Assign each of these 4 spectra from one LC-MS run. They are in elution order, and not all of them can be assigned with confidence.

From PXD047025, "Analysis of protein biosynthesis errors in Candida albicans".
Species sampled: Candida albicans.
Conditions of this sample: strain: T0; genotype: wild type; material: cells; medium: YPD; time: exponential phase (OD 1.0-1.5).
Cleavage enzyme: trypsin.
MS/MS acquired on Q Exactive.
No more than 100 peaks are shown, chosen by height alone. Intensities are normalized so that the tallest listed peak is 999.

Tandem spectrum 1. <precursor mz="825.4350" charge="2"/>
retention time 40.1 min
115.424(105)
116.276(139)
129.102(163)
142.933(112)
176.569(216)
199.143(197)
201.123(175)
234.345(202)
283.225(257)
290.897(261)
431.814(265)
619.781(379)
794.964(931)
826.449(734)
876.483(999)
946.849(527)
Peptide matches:
1) VVC(cam)TNTVPFEDKLK, low, 60%
Fragment assignments: [(876.483, "y7"), (199.143, "b2"), (129.102, "y1-H2O")]

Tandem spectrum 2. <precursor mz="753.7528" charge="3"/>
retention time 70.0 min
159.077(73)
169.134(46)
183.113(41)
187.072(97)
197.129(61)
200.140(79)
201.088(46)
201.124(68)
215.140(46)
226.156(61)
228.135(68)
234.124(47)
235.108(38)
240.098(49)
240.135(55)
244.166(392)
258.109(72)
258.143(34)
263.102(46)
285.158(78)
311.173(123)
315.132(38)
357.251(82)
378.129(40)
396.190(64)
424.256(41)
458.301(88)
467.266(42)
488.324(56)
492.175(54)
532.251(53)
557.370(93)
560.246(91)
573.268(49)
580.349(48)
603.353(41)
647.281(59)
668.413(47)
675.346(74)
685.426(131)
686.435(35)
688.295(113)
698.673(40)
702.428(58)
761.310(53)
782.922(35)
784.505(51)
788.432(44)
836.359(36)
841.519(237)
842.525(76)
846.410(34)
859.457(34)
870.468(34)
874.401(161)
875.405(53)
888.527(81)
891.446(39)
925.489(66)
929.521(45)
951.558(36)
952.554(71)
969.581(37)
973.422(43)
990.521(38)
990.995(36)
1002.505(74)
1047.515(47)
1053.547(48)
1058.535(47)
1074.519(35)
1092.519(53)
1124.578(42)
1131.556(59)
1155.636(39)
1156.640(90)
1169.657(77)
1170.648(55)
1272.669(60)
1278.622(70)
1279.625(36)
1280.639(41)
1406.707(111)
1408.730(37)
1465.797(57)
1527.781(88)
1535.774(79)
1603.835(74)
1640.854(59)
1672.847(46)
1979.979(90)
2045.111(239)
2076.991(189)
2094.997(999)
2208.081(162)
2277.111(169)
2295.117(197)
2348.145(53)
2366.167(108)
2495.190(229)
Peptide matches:
1) LTGMSLRVPTTDVSVVDLTVR, fairly high, 90%
Fragment assignments: [(244.166, "a3"), (2045.111, "y19"), (888.527, "y8"), (197.129, "b2-H2O"), (1272.669, "b12"), (702.428, "y6"), (488.324, "y4"), (215.140, "b2"), (603.353, "y5"), (969.581, "y9-H2O")]
Probably mixed in: SSTFHSNLKFEKPVNFDDISAEIGEQGVQVTLPK/5 at m/z 753.19, with y3 357.251, y4 458.301, y5 557.370, b6 647.281, y7 784.505, y8 841.519, b9 1002.505, b11 1278.622

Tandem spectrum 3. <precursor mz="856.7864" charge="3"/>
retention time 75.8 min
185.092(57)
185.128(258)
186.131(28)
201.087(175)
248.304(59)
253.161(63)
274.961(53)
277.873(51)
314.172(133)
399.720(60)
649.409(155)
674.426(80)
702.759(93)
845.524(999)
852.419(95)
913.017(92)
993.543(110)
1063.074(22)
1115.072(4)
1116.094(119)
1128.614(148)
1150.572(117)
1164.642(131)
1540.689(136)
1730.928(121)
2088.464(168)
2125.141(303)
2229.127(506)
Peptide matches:
1) AIEMEGLTWGAHQWIPVGFGIKK, low, 60%
Fragment assignments: [(845.524, "y8"), (185.128, "b2"), (649.409, "y6"), (314.172, "b3"), (913.017, "y16^2"), (186.131, "b2+i")]

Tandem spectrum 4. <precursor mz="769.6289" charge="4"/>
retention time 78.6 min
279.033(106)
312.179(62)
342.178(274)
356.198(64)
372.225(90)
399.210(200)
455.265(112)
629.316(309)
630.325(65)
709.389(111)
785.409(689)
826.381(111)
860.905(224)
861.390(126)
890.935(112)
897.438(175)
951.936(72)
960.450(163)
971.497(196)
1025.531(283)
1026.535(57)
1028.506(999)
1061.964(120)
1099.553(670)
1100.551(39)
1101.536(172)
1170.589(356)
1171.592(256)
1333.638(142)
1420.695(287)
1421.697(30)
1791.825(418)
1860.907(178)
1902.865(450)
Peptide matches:
1) VNQIGTLTESIQAANDSYAAGWGVMVSHR, high, 99%
Fragment assignments: [(1028.506, "y9"), (785.409, "y7"), (1099.553, "y10"), (1902.865, "y18-NH3"), (1791.825, "y17"), (1170.589, "y11"), (629.316, "y5"), (1420.695, "y13"), (1025.531, "b10-H2O"), (342.178, "b3"), (1171.592, "y11+i"), (860.905, "y16^2"), (399.210, "y3"), (971.497, "y8"), (960.450, "y18^2"), (1333.638, "y12"), (455.265, "b4"), (709.389, "b7-NH3"), (951.936, "y18-NH3^2"), (630.325, "y5+i"), (312.179, "y2"), (1026.535, "b10-H2O+i"), (1100.551, "y10+i"), (1421.697, "y13+i")]